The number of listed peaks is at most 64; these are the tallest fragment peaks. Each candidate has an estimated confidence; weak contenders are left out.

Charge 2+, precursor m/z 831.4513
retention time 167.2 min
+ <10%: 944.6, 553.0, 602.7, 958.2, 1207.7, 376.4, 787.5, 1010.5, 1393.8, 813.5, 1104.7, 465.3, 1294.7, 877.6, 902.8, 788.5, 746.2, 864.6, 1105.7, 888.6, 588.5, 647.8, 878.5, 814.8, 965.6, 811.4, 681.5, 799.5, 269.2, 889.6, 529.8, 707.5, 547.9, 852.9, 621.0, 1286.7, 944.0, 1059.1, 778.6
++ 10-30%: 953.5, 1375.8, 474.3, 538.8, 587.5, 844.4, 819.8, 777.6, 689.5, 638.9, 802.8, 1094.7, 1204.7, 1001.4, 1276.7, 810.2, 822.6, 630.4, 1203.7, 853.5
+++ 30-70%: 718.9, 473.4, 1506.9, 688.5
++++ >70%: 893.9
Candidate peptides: {"[TMT6plex]-ESALFSTELSVLH": "90%"}
Molecular formula: C72[13C]4H121N16[15N]O24 | Precursor mass error: +0.3 ppm | Bond coverage: 9 of 12 | Organism: Homo sapiens | Observed mass: 1660.888 Da
Fragment ions:
  269.2 y(2)
  630.4 b(4)
  777.6 b(5)
  778.6 b(5) M+1
  822.6 precursor-H2O(2+)
  864.6 b(6)
  965.6 b(7)
  1094.7 b(8)
  1207.7 b(9)
  1276.7 b(10)-H2O
  1294.7 b(10)
  1375.8 b(11)-H2O
  1393.8 b(11)
  1506.9 b(12)

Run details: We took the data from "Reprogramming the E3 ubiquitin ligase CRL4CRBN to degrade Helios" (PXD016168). The biological material was derived from Homo sapiens. Sample conditions: run type: fraction series; strain: Jurkat; material: cells; health: T-cell acute lymphoblastic leukemia cell line; time: 4 hours; tmt channels: vehicle (DMSO) x3, ALV1 1 µM, ALV2 1 µM; fraction: 8. The enzyme used for digestion was trypsin. Instrument: Orbitrap Fusion Lumos (fragmentation by CID). Fragments were measured at unit resolution, so match them within 0.5 m/z.